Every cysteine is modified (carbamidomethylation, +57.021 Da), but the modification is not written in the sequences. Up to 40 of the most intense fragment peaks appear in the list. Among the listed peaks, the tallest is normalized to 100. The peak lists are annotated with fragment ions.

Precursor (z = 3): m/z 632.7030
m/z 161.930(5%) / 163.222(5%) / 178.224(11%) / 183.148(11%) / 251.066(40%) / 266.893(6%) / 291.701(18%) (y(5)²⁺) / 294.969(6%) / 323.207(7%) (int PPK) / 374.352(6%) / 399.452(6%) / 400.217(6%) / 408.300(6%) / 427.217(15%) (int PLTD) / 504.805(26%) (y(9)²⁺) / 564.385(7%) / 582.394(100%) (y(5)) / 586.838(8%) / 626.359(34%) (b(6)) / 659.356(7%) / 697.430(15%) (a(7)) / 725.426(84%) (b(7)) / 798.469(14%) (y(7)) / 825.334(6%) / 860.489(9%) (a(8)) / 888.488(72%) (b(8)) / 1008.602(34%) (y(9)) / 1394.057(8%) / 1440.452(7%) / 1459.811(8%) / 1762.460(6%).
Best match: VRVDGVVYPLTDPPKLK - fairly high
Monoisotopic mass: 1895.0880 Da | Mass error: -0.5 ppm | Intensity explained: 72% | Backbone bonds with an ion: 5 of 16 | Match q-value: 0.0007 | Organism: Mycolicibacterium smegmatis | Precursor neutral mass: 1895.087 Da

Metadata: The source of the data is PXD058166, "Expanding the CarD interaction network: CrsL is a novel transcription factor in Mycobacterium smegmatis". The sample analysed here came from Mycolicibacterium smegmatis. FLAG pull-downs were used to find interaction partners of the essential transcription factor CarD and of ApeB in Mycobacterium smegmatis. Eluates from CarD-FLAG, ApeB-FLAG and untagged wild-type strains were analysed at exponential and stationary growth phase, one run each. Sample details: material: cells; genotype: wild type (untagged); time: exponential phase (6 h); medium: Middlebrook 7H9 with 0.2% glycerol and 0.05% Tween 80; extract: anti-FLAG immunoprecipitation eluate. The protease here was trypsin. Precursors were fragmented using HCD; instrument: Orbitrap Fusion Lumos.